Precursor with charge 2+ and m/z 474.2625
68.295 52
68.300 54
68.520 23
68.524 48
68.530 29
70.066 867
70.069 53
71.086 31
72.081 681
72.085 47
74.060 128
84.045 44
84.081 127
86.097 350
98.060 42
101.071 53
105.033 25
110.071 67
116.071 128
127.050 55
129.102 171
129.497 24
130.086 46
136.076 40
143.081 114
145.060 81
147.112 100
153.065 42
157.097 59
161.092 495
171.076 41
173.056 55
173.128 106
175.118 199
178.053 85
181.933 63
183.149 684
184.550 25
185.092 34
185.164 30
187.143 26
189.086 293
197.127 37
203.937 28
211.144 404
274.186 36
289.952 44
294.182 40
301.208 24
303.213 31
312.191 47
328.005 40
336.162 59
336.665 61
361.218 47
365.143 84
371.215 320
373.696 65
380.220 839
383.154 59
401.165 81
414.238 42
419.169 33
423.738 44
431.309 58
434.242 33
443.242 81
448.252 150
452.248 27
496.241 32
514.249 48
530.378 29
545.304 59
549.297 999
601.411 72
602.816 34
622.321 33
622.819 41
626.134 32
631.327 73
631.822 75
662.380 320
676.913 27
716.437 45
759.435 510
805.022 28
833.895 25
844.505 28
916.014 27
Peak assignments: y1 +R = 175.118 | y2 +V = 274.186 | y3 +S = 361.218 | y4 +S = 448.252 | y5 +T = 549.297 | y6 +L = 662.380 | y7 +P = 759.435 | y7^2 = 380.220 | y8^2 +S = 423.738 | b2 +TS = 189.086 | y7-H2O^2 = 371.215 | b2-H2O = 171.076 | a1 = 74.060 | a2 = 161.092 | internal-SP-CO = 157.097 | internal-PL-CO = 183.149 | internal-SP = 185.092 | internal-PL = 211.144 | internal-PLT-H2O = 294.182 | internal-PLT = 312.191 | Imm-P = 70.066 | Imm-V = 72.081 | Imm-L/I = 86.097
Assignment: TSPLTSSVR - 0.99
Elemental formula: C39H70N12O15 | Calculated monoisotopic mass: 946.5084 Da | Intensity explained: 69% | Bond coverage: 8 of 8 | Residues the ladder does not order: none

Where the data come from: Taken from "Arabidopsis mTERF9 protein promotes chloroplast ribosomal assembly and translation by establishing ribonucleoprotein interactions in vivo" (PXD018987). The sample derives from Arabidopsis thaliana. Peptides were generated by digestion with trypsin. The data come from Q Exactive.